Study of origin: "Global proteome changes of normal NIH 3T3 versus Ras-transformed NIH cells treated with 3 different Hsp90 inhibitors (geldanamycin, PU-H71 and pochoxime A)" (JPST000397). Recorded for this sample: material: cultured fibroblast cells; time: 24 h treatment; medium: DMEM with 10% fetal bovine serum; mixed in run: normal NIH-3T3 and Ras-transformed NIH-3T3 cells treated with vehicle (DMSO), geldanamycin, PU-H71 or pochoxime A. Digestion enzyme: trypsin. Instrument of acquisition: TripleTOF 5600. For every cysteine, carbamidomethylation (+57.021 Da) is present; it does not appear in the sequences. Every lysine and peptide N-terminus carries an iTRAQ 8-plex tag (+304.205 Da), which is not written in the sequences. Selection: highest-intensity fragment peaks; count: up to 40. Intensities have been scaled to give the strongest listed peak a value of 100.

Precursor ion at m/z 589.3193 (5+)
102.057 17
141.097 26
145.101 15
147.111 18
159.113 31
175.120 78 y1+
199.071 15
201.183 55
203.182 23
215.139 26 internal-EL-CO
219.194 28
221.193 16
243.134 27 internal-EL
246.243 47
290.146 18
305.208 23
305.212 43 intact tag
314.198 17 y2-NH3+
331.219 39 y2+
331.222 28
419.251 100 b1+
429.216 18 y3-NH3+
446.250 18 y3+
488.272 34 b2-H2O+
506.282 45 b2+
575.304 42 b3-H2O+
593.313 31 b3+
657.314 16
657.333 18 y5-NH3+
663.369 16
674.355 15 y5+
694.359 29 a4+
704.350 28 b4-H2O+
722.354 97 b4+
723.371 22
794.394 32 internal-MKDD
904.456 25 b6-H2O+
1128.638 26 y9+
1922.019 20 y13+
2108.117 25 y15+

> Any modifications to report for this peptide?
Nope.

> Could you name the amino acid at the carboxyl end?
R, that is, arginine.

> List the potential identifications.
NSSELSVMKDDVLEILDDRR 99%

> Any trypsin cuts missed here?
The count is 2, after K9 and R19.

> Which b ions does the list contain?
b1, b2, b3 and b4.